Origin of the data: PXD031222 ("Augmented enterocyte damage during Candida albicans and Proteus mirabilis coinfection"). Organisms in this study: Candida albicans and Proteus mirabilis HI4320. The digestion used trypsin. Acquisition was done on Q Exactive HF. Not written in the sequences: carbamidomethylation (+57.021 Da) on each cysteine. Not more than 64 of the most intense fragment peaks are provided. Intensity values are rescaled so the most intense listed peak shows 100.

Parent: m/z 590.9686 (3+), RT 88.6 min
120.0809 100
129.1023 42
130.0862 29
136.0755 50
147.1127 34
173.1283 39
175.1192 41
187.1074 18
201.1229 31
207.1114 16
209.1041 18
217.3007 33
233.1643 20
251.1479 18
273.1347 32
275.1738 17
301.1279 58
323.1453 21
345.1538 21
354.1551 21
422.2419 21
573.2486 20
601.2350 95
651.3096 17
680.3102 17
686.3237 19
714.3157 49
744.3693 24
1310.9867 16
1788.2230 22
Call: HYADNIISLANHAGFK - high
PTMs: none; Calculated monoisotopic mass: 1769.8849 Da; Error: -0.5 ppm; Bonds covered: 6 of 15
Matched peaks:
120.0809 100 imm. F
129.1023 42 y1-H2O
130.0862 29 y1-NH3
136.0755 50 imm. Y
147.1127 34 y1
173.1283 39 internal-IS-CO
175.1192 41 ?
187.1074 18 ?
201.1229 31 internal-IS
207.1114 16 ?
209.1041 18 internal-HA
217.3007 33 ?
233.1643 20 ?
251.1479 18 ?
273.1347 32 a2
275.1738 17 ?
301.1279 58 b2
323.1453 21 internal-ANH
345.1538 21 ?
354.1551 21 b3-H2O
422.2419 21 y4
573.2486 20 ?
601.2350 95 b5
651.3096 17 ?
680.3102 17 ?
686.3237 19 a6
714.3157 49 b6
744.3693 24 y7
1310.9867 16 ?
1788.2230 22 ?